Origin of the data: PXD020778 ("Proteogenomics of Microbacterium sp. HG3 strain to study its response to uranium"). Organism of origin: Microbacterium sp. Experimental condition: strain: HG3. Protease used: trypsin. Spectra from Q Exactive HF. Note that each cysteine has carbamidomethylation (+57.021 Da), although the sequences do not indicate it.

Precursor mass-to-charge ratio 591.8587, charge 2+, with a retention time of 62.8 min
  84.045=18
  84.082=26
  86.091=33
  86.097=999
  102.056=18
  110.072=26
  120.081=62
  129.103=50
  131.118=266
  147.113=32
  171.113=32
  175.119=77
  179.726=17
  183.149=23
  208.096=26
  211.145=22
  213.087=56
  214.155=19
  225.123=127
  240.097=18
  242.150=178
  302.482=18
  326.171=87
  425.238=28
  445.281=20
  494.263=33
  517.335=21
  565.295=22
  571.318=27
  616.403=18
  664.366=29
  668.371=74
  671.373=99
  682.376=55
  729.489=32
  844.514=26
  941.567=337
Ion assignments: immonium Q-17 = 84.05, immonium K-17 = 84.08, immonium L/I = 86.10, y1-18 = 129.10, y1 = 147.11, internal VA = 171.11, internal PD = 213.09, a2 = 214.16, b2-17 = 225.12, b2 = 242.15, internal PDL = 326.17, internal PDLV = 425.24, y5 = 517.34, y6 = 616.40, y7 = 729.49, y8 = 844.51, y9 = 941.57
ID: IQPDLVSVAIK
ID confidence: 0.99
Other possibilities: -
PTMs: none
Formula: C54H95N13O16
Calculated monoisotopic mass: 1181.7020 Da
Intensity explained: 68%
Protein: acetyl-CoA C-acyltransferase (fadA_1, A0A4Y3QKL7)
Order taken from the database: I1-Q2, S7-I10